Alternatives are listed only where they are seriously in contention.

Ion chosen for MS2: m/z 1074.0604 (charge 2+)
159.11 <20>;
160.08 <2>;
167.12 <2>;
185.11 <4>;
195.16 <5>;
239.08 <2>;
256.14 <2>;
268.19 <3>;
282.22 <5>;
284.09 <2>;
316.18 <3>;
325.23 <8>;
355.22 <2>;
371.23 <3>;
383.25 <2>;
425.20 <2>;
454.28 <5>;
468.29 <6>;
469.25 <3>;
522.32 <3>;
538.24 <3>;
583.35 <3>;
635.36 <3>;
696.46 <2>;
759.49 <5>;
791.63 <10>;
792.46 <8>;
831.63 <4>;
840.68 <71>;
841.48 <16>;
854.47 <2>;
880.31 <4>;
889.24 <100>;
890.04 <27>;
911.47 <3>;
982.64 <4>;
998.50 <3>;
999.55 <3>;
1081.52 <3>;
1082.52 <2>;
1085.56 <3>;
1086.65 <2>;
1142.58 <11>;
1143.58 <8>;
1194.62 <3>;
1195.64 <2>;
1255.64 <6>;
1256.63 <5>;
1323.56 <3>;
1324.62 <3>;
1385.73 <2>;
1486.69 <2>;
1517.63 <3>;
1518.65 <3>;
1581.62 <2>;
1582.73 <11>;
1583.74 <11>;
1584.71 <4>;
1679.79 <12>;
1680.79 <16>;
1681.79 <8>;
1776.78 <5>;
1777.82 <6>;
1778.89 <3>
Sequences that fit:
* IAWPPPTELGSSGSALEEGIK(+8): 99%
Modifications: a heavy SILAC label on K21
Monoisotopic mass: 2146.1037 Da
Mass error: +1.2 ppm
Cleavages seen: 15 of 20
Protein match: LIM domain and actin-binding protein 1 (LIMA1, Q9UHB6)
Position in protein: 530-550
Protein's organism: Homo sapiens
Ions assigned:
159.11 <20> [imm. W];
160.08 <2> [?];
167.12 <2> [b2-H2O];
185.11 <4> [b2];
195.16 <5> [?];
239.08 <2> [?];
256.14 <2> [?];
268.19 <3> [y2];
282.22 <5> [?];
284.09 <2> [?];
316.18 <3> [?];
325.23 <8> [y3];
355.22 <2> [?];
371.23 <3> [b3];
383.25 <2> [?];
425.20 <2> [?];
454.28 <5> [y4];
468.29 <6> [b4];
469.25 <3> [?];
522.32 <3> [?];
538.24 <3> [?];
583.35 <3> [y5];
635.36 <3> [?];
696.46 <2> [y6];
759.49 <5> [?];
791.63 <10> [y16++];
792.46 <8> [?];
831.63 <4> [?];
840.68 <71> [y17++];
841.48 <16> [?];
854.47 <2> [y8];
880.31 <4> [?];
889.24 <100> [y18++];
890.04 <27> [?];
911.47 <3> [y9];
982.64 <4> [?];
998.50 <3> [y10];
999.55 <3> [y10 M+1];
1081.52 <3> [?];
1082.52 <2> [?];
1085.56 <3> [y11];
1086.65 <2> [y11 M+1];
1142.58 <11> [y12];
1143.58 <8> [y12 M+1];
1194.62 <3> [?];
1195.64 <2> [?];
1255.64 <6> [y13];
1256.63 <5> [y13 M+1];
1323.56 <3> [?];
1324.62 <3> [?];
1385.73 <2> [?];
1486.69 <2> [?];
1517.63 <3> [?];
1518.65 <3> [?];
1581.62 <2> [?];
1582.73 <11> [y16];
1583.74 <11> [y16 M+1];
1584.71 <4> [?];
1679.79 <12> [y17];
1680.79 <16> [?];
1681.79 <8> [?];
1776.78 <5> [y18];
1777.82 <6> [y18 M+1];
1778.89 <3> [?]

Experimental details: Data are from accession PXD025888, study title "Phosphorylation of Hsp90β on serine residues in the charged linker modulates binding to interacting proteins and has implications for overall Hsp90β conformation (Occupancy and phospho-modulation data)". Organism(s): Homo sapiens. Mass spectrometer: Orbitrap Fusion. Expect fragment mass errors of up to 0.5 m/z.